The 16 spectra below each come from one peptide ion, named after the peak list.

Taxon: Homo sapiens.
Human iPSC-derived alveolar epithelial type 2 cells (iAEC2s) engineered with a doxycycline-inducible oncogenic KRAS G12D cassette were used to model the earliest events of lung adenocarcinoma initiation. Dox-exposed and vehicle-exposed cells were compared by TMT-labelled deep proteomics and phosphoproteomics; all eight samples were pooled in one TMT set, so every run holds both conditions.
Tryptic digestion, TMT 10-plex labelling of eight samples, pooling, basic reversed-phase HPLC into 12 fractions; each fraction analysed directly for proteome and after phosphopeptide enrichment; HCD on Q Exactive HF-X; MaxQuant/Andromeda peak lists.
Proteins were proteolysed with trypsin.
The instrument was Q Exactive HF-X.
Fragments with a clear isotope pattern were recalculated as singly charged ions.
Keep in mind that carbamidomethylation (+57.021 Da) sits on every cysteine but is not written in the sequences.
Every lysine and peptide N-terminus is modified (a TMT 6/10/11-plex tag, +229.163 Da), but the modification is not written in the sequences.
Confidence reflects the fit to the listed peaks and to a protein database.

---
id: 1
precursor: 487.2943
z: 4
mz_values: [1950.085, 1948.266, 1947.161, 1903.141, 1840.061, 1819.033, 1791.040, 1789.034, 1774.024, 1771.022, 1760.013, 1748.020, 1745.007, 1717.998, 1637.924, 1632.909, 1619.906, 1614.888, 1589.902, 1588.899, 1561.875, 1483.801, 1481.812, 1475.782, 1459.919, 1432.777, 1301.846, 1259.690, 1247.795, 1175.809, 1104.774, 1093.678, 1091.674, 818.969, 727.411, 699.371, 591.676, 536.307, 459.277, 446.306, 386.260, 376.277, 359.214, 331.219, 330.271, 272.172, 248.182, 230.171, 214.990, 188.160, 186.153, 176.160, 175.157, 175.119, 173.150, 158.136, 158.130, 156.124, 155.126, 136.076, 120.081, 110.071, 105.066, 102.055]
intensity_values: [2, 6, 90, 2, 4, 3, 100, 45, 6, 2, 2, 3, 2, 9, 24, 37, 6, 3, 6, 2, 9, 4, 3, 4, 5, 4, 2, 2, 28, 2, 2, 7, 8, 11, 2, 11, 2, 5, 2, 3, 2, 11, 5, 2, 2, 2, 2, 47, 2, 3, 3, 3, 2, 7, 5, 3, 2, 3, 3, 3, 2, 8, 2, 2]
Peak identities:
* 376.277 = y1 +K
* 536.307 = y2 +C
* 699.371 = y3 +Y
* 331.219 = b1 +T
* 1247.795 = b5
* 136.076 = Imm-Y
* 230.171 = intact tag
Shortlist:
* TKSKDYCK (very likely)

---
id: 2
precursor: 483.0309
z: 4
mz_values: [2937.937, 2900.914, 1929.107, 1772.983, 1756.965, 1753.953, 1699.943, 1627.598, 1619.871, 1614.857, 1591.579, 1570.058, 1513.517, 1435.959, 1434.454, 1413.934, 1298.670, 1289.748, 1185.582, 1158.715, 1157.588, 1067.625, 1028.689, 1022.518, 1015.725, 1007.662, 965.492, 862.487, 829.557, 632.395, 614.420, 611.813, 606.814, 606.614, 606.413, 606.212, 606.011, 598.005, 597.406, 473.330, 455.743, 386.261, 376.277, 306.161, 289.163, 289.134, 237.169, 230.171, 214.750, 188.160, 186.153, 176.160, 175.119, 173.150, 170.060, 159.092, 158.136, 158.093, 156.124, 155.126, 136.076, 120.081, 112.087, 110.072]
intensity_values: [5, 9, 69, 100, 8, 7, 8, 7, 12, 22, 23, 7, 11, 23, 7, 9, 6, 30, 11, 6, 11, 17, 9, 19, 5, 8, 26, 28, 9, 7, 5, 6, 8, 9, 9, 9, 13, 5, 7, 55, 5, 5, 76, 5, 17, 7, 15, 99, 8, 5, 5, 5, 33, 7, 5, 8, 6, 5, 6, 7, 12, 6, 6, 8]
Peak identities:
* 175.119 = y1 +R
* 1067.625 = y6
* 862.487 = b3 +CKD
* 1022.518 = b4 +C
* 1185.582 = b5 +Y
* 1298.670 = b6 +L
* 158.093 = y1-NH3
* 614.420 = y3-NH3
* 1157.588 = a5
* 1929.107 = prec
* 112.087 = Imm-R-NH3
* 136.076 = Imm-Y
* 230.171 = intact tag
Shortlist:
* CKDCYLVKR (very likely)

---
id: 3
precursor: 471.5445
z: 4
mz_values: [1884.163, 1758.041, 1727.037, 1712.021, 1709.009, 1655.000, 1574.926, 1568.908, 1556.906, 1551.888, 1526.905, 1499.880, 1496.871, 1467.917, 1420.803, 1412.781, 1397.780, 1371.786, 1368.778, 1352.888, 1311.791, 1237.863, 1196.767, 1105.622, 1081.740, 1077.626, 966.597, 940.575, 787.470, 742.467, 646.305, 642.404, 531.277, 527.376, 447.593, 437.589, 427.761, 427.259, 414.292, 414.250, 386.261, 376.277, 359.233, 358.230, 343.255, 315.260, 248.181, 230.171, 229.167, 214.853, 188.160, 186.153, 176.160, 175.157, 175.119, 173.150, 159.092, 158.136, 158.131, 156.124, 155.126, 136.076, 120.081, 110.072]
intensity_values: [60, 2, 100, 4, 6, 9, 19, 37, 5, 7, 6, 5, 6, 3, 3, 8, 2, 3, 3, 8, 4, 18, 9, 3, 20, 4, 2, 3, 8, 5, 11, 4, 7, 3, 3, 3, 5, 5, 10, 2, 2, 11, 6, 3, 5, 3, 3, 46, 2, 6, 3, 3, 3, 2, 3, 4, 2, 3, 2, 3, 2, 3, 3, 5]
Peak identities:
* 376.277 = y1 +K
* 1237.863 = y4 +FKK
* 1352.888 = y5 +D
* 1467.917 = y6 +D
* 531.277 = b2 +WD
* 646.305 = b3 +D
* 120.081 = Imm-F
* 159.092 = Imm-W
* 230.171 = intact tag
Shortlist:
* WDDFKKK (very likely)

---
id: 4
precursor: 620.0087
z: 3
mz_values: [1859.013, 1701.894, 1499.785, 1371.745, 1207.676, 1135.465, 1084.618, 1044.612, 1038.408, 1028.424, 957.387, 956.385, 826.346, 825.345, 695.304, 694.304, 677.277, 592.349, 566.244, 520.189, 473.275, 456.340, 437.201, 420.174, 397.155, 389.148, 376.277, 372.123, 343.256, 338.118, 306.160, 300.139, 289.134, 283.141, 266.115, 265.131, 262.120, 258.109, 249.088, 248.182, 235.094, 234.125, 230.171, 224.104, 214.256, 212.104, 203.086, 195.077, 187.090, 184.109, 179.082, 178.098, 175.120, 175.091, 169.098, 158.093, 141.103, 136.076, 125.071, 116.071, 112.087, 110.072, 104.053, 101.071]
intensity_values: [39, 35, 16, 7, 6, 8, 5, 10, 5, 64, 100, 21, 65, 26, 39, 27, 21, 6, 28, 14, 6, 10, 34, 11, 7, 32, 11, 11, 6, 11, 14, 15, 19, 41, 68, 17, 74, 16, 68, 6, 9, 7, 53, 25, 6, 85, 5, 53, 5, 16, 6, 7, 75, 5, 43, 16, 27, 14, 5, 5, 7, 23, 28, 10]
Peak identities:
* 175.120 = y1 +R
* 1044.612 = b5
* 1207.676 = b6 +Y
* 1499.785 = b8 +YE
* 158.093 = y1-NH3
* 101.071 = Imm-Q
* 112.087 = Imm-R-NH3
* 136.076 = Imm-Y
* 230.171 = intact tag
Shortlist:
* EEQAKYYELAR (very likely)

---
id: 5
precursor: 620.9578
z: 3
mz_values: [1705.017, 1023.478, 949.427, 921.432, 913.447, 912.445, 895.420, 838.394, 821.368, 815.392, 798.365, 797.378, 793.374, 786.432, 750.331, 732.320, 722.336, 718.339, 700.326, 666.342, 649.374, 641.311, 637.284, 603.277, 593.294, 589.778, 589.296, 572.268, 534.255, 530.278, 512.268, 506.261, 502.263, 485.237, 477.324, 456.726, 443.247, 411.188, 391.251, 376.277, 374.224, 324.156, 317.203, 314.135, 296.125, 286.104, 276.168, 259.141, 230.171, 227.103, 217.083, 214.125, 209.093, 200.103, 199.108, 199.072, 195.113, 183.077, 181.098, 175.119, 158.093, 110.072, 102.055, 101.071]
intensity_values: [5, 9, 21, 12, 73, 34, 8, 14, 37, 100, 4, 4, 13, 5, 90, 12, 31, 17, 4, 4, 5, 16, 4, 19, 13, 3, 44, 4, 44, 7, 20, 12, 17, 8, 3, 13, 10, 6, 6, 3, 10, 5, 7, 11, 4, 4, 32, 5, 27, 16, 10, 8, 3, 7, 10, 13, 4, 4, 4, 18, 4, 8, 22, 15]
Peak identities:
* 175.119 = y1 +R
* 276.168 = y2 +T
* 502.263 = y4 +PE
* 589.296 = y5 +S
* 718.339 = y6 +E
* 815.392 = y7 +P
* 912.445 = y8 +P
* 456.726 = y8++
* 317.203 = b1 +S
* 374.224 = b2 +G
* 534.255 = b3 +C
* 750.331 = b5 +SE
* 821.368 = b6 +A
* 949.427 = b7 +Q
* 158.093 = y1-NH3
* 259.141 = y2-NH3
* 485.237 = y4-NH3
* 572.268 = y5-NH3
* 700.326 = y6-H2O
* 797.378 = y7-H2O
* 798.365 = y7-NH3
* 895.420 = y8-NH3
* 1023.478 = y9-NH3
* 603.277 = b4-H2O
* 732.320 = b5-H2O
* 506.261 = a3
* 722.336 = a5
* 793.374 = a6
* 921.432 = a7
* 195.113 = internal-PP
* 199.072 = internal-SE-H2O
* 199.108 = internal-PE-CO
* 200.103 = internal-AQ
* 209.093 = internal-PE-H2O
* 217.083 = internal-SE
* 227.103 = internal-PE
* 296.125 = internal-PES-H2O
* 314.135 = internal-PES
* 324.156 = internal-PPE
* 411.188 = internal-PPES
* 637.284 = internal-PPESPE
* 101.071 = Imm-Q
* 102.055 = Imm-E
* 230.171 = intact tag
Shortlist:
* SGCSEAQPPESPETR (near certain)

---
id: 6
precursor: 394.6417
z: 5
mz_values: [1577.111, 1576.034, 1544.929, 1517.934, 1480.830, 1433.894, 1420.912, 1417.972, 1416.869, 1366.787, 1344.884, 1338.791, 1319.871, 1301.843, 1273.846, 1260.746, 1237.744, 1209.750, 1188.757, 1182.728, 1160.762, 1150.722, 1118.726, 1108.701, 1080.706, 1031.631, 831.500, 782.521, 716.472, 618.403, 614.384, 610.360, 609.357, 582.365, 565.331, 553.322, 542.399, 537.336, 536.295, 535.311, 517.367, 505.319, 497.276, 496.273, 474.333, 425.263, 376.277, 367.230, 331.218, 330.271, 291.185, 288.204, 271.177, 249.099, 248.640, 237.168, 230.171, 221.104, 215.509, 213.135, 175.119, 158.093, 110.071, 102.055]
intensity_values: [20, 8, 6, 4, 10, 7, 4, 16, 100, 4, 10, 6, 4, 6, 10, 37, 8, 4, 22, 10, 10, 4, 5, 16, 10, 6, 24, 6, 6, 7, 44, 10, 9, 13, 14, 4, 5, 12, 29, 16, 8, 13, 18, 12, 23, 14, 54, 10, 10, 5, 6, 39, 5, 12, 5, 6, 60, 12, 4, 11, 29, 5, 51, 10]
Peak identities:
* 175.119 = y1 +R
* 288.204 = y2 +L
* 425.263 = y3 +H
* 213.135 = y3++
* 553.322 = y4 +Q
* 716.472 = b2 +EK
* 831.500 = b3 +D
* 1188.757 = b4 +K
* 1301.843 = b5 +L
* 1416.869 = b6 +D
* 1544.929 = b7 +Q
* 158.093 = y1-NH3
* 271.177 = y2-NH3
* 535.311 = y4-H2O
* 536.295 = y4-NH3
* 331.218 = a1
* 1160.762 = a4
* 1273.846 = a5
* 102.055 = Imm-E
* 110.071 = Imm-H
* 230.171 = intact tag
Shortlist:
* EKDKLDQHLR (near certain)

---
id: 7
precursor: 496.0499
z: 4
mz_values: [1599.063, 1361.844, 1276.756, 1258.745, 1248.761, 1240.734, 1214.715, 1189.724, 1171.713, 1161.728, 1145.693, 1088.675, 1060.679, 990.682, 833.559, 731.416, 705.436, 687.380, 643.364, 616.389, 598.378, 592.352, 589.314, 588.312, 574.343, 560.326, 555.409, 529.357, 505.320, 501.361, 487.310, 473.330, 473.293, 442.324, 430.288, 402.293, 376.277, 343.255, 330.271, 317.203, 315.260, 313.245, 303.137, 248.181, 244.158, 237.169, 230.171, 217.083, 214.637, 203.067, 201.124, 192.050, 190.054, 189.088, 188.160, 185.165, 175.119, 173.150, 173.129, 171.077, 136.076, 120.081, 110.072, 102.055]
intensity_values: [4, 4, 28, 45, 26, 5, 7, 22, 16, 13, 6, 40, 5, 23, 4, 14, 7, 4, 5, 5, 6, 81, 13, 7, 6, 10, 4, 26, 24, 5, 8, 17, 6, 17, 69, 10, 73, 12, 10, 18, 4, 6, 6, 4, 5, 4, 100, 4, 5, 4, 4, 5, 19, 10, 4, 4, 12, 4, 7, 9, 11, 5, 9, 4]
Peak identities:
* 376.277 = y1 +K
* 505.320 = y2 +E
* 592.352 = y3 +S
* 705.436 = y4 +I
* 317.203 = b1 +S
* 430.288 = b2 +L
* 529.357 = b3 +V
* 616.389 = b4 +S
* 731.416 = b5 +D
* 1088.675 = b6 +K
* 1189.724 = b7 +T
* 1276.756 = b8 +S
* 487.310 = y2-H2O
* 244.158 = y2-H2O++
* 574.343 = y3-H2O
* 598.378 = b4-H2O
* 1171.713 = b7-H2O
* 1258.745 = b8-H2O
* 402.293 = a2
* 501.361 = a3
* 1060.679 = a6
* 1161.728 = a7
* 1248.761 = a8
* 171.077 = internal-TS-H2O
* 173.129 = internal-SI-CO
* 189.088 = internal-TS
* 201.124 = internal-SI
* 203.067 = internal-SD
* 217.083 = internal-SE
* 473.293 = internal-DK
* 560.326 = internal-SDK
* 102.055 = Imm-E
* 230.171 = intact tag
Shortlist:
* SLVSDKTSISEK (near certain)

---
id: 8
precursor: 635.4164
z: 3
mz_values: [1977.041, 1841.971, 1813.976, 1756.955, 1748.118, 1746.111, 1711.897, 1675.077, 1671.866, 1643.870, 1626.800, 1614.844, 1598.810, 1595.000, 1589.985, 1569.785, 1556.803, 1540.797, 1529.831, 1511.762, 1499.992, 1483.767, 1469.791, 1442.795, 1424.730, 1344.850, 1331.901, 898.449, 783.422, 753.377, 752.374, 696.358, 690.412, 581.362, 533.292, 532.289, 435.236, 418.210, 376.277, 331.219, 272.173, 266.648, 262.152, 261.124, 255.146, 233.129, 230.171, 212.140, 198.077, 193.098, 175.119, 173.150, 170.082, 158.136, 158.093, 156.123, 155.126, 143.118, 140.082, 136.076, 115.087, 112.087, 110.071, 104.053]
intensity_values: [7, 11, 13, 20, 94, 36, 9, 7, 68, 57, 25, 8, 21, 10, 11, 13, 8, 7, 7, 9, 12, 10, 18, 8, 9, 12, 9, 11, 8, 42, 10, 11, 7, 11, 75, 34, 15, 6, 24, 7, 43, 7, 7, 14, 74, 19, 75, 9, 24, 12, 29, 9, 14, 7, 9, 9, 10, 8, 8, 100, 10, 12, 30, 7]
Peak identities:
* 376.277 = y1 +K
* 1344.850 = b6
* 331.219 = a1
* 230.171 = intact tag
Shortlist:
* EKKAAELAK (very likely)

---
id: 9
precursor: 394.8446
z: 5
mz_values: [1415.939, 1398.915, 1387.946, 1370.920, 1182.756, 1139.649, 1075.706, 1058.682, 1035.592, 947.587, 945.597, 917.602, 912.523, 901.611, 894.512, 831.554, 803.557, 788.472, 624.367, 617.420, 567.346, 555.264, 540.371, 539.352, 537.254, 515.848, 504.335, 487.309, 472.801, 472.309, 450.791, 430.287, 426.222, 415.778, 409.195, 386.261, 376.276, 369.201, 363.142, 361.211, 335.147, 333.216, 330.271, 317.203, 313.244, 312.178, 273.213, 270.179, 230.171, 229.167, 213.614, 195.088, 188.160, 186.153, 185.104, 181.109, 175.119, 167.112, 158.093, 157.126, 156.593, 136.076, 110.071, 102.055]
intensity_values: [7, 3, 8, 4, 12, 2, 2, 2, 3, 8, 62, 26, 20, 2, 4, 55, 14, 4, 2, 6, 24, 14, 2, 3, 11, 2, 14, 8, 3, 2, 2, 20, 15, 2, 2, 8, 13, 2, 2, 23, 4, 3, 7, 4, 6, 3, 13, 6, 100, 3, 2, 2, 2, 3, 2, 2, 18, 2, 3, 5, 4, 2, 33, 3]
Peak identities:
* 175.119 = y1 +R
* 312.178 = y2 +H
* 156.593 = y2++
* 369.201 = y3 +G
* 185.104 = y3++
* 426.222 = y4 +G
* 213.614 = y4++
* 555.264 = y5 +E
* 912.523 = y6 +K
* 1139.649 = y8 +NL
* 361.211 = b1 +M
* 831.554 = b3 +LK
* 945.597 = b4 +N
* 1058.682 = b5 +L
* 1415.939 = b6 +K
* 158.093 = y1-NH3
* 409.195 = y4-NH3
* 537.254 = y5-H2O
* 894.512 = y6-H2O
* 1398.915 = b6-NH3
* 333.216 = a1
* 803.557 = a3
* 917.602 = a4
* 1387.946 = a6
* 195.088 = internal-GH
* 472.309 = internal-KN
* 487.309 = internal-KE
* 102.055 = Imm-E
* 110.071 = Imm-H
* 230.171 = intact tag
Shortlist:
* MLKNLKEGGHR (near certain)

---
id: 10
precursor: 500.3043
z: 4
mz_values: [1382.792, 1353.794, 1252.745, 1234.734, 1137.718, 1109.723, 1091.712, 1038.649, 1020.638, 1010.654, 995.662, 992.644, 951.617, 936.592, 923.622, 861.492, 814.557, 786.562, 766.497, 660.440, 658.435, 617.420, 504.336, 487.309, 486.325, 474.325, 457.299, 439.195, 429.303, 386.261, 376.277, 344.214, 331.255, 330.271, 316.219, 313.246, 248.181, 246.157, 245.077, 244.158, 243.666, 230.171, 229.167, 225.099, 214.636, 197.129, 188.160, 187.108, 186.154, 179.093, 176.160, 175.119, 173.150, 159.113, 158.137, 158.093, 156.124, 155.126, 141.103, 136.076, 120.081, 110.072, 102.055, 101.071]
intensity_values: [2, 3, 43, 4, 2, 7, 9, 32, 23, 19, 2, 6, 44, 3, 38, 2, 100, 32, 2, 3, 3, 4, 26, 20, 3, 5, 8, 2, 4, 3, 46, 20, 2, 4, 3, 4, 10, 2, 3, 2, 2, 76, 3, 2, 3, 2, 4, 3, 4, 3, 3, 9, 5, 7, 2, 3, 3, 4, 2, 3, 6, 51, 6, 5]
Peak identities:
* 376.277 = y1 +K
* 504.336 = y2 +Q
* 617.420 = y3 +L
* 861.492 = y5 +DE
* 344.214 = b1 +N
* 457.299 = b2 +L
* 814.557 = b3 +K
* 951.617 = b4 +H
* 1038.649 = b5 +S
* 1137.718 = b6 +V
* 1252.745 = b7 +D
* 486.325 = y2-H2O
* 487.309 = y2-NH3
* 244.158 = y2-NH3++
* 1020.638 = b5-H2O
* 1234.734 = b7-H2O
* 316.219 = a1
* 429.303 = a2
* 786.562 = a3
* 923.622 = a4
* 1010.654 = a5
* 1109.723 = a6
* 159.113 = internal-SV-CO
* 187.108 = internal-SV
* 225.099 = internal-HS
* 245.077 = internal-DE
* 439.195 = internal-HSVD
* 101.071 = Imm-Q
* 102.055 = Imm-E
* 110.072 = Imm-H
* 230.171 = intact tag
Shortlist:
* NLKHSVDELQK (near certain)

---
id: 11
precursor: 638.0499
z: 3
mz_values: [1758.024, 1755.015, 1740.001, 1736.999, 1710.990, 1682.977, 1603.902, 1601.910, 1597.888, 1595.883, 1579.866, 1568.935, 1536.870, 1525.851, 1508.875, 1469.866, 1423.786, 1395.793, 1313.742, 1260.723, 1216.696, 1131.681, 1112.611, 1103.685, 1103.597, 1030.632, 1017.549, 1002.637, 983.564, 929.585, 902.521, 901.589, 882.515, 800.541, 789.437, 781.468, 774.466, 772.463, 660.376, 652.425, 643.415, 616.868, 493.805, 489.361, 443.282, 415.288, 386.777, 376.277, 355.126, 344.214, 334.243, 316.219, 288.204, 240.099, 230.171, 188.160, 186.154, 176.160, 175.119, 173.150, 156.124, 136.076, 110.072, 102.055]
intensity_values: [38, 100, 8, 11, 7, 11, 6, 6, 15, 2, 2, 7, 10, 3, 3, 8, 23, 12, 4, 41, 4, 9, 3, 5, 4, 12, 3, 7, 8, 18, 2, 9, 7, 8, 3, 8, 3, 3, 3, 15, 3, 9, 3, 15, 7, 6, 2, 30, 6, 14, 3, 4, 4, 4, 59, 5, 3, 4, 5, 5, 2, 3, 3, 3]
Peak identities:
* 376.277 = y1 +K
* 489.361 = y2 +L
* 652.425 = y3 +Y
* 781.468 = y4 +E
* 882.515 = y5 +T
* 983.564 = y6 +T
* 1112.611 = y7 +E
* 1469.866 = y8 +K
* 1568.935 = y9 +V
* 344.214 = b1 +N
* 443.282 = b2 +V
* 800.541 = b3 +K
* 929.585 = b4 +E
* 1030.632 = b5 +T
* 1131.681 = b6 +T
* 1260.723 = b7 +E
* 1423.786 = b8 +Y
* 1536.870 = b9 +L
* 316.219 = a1
* 415.288 = a2
* 901.589 = a4
* 1002.637 = a5
* 1103.685 = a6
* 1395.793 = a8
* 1508.875 = a9
* 102.055 = Imm-E
* 136.076 = Imm-Y
* 230.171 = intact tag
Shortlist:
* NVKETTEYLK (near certain)

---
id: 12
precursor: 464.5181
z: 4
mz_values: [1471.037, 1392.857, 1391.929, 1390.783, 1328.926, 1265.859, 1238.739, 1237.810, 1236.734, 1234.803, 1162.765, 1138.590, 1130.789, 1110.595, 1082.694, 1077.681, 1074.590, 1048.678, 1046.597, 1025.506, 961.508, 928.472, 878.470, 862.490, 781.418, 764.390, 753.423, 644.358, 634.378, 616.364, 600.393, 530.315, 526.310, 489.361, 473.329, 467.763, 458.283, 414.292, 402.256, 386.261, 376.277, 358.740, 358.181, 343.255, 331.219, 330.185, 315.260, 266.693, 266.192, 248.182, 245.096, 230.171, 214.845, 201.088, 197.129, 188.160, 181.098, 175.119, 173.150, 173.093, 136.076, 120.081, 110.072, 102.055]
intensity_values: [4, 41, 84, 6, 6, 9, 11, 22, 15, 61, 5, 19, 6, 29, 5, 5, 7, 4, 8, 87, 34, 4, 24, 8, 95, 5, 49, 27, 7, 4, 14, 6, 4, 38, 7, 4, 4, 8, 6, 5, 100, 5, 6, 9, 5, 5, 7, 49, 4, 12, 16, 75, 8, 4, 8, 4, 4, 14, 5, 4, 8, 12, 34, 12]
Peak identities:
* 376.277 = y1 +K
* 489.361 = y2 +L
* 331.219 = b1 +T
* 402.256 = b2 +A
* 530.315 = b3 +Q
* 644.358 = b4 +N
* 781.418 = b5 +H
* 878.470 = b6 +P
* 1025.506 = b7 +M(ox)
* 1138.590 = b8 +L
* 600.393 = y3-H2O
* 764.390 = b5-NH3
* 961.508 = b7-CH4SO
* 1074.590 = b8-CH4SO
* 616.364 = a4
* 753.423 = a5
* 1110.595 = a8
* 358.181 = internal-PM(ox)L
* 102.055 = Imm-E
* 110.072 = Imm-H
* 230.171 = intact tag
Shortlist:
* TAQNHPM(ox)LVELK (near certain)

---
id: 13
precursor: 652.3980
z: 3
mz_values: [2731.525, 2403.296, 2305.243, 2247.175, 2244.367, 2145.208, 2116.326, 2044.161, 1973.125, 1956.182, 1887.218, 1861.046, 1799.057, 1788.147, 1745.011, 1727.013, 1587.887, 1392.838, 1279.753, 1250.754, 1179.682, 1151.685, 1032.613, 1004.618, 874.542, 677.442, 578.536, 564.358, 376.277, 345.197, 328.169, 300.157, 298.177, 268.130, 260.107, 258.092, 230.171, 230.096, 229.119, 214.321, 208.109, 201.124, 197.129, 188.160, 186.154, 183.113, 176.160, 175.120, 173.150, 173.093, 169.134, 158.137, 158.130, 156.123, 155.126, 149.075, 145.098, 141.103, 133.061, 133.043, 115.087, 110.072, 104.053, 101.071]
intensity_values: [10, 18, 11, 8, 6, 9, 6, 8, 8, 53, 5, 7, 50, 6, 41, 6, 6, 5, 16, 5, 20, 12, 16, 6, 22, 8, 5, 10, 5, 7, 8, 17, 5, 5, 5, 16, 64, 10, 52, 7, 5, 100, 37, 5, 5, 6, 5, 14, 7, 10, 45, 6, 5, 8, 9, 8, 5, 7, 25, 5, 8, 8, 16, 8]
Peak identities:
* 564.358 = y3 +SKT
* 677.442 = y4 +I
* 874.542 = b4
* 1032.613 = b6 +GT
* 1179.682 = b7 +F
* 1004.618 = a6
* 1151.685 = a7
* 230.171 = intact tag
Shortlist:
* ATKDGTFVISKT (very likely)

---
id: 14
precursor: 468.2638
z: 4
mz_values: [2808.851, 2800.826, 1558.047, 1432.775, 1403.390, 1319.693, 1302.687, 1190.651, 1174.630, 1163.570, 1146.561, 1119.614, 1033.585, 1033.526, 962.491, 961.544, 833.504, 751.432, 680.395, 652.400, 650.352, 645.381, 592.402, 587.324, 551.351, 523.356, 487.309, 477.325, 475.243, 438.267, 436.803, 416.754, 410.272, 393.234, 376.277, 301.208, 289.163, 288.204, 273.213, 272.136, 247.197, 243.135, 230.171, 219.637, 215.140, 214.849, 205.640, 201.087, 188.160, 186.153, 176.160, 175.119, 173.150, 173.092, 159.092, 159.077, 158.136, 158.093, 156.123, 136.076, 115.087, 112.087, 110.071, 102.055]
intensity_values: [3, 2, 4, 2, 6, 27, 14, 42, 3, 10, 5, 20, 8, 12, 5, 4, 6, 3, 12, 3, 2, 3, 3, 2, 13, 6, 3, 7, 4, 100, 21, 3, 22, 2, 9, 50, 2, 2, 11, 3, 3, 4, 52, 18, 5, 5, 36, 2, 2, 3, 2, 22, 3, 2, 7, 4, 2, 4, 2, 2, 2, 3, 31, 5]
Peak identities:
* 175.119 = y1 +R
* 289.163 = y2 +N
* 475.243 = y3 +W
* 416.754 = y4++ +K
* 961.544 = y5 +E
* 1119.614 = y7 +SA
* 1190.651 = y8 +A
* 1319.693 = y9 +E
* 1432.775 = y10 +L
* 301.208 = b1 +A
* 438.267 = b2 +H
* 219.637 = b2++
* 551.351 = b3 +L
* 680.395 = b4 +E
* 751.432 = b5 +A
* 158.093 = y1-NH3
* 272.136 = y2-NH3
* 273.213 = a1
* 410.272 = a2
* 523.356 = a3
* 652.400 = a4
* 159.077 = internal-AS
* 173.092 = internal-EA-CO
* 201.087 = internal-EA
* 215.140 = internal-LE-CO
* 243.135 = internal-LE
* 487.309 = internal-EK
* 645.381 = internal-SAEK
* 102.055 = Imm-E
* 110.071 = Imm-H
* 112.087 = Imm-R-NH3
* 159.092 = Imm-W
* 230.171 = intact tag
Shortlist:
* AHLEASAEKWNR (near certain)

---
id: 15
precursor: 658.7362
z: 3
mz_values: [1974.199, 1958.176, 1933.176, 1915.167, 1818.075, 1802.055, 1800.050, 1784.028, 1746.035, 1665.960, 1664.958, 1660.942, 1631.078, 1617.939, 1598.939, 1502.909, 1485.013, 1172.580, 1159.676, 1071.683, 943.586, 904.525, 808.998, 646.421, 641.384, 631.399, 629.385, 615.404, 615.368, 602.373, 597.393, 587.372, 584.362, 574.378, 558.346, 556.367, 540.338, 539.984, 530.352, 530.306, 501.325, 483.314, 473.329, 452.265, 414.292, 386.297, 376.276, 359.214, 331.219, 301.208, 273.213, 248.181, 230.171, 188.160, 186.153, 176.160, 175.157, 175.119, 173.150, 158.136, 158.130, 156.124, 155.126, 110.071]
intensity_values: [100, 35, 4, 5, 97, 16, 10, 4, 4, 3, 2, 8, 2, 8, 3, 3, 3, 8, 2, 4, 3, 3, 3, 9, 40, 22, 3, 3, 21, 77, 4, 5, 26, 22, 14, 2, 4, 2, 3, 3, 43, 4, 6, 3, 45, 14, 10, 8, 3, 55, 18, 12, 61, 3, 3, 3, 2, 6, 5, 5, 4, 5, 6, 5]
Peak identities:
* 376.276 = y1 +K
* 646.421 = y3 +NR
* 452.265 = y5++ +QE
* 1502.909 = y8 +LKE
* 359.214 = b1 +E
* 1071.683 = b5
* 1598.939 = b9
* 331.219 = a1
* 1974.199 = prec
* 230.171 = intact tag
Shortlist:
* EILKEQENRK (very likely)

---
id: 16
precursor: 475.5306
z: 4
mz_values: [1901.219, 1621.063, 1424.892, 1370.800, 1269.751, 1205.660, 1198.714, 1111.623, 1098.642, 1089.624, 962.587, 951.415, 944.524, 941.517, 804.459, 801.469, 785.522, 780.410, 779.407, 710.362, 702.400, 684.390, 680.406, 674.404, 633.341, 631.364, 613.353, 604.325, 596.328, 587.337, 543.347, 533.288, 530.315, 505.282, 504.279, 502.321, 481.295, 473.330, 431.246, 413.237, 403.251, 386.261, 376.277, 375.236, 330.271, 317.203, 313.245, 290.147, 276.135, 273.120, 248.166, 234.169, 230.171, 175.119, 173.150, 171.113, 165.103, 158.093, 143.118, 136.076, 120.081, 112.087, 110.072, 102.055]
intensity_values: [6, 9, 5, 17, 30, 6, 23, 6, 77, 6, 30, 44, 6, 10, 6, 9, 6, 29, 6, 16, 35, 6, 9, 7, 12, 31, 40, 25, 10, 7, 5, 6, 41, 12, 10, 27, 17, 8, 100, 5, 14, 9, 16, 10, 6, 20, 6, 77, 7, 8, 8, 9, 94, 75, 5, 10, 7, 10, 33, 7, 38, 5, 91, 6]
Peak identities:
* 175.119 = y1 +R
* 533.288 = y4 +NIM
* 604.325 = y5 +A
* 481.295 = y6++ +K
* 1098.642 = y7 +H
* 317.203 = b1 +S
* 431.246 = b2 +N
* 530.315 = b3 +V
* 631.364 = b4 +T
* 702.400 = b5 +A
* 801.469 = b6 +V
* 158.093 = y1-NH3
* 413.237 = b2-H2O
* 613.353 = b4-H2O
* 684.390 = b5-H2O
* 403.251 = a2
* 502.321 = a3
* 674.404 = a5
* 143.118 = internal-AV-CO
* 171.113 = internal-AV
* 543.347 = internal-KAN
* 680.406 = internal-HKAN
* 110.072 = Imm-H
* 112.087 = Imm-R-NH3
* 230.171 = intact tag
Shortlist:
* SNVTAVHKANIMR (near certain)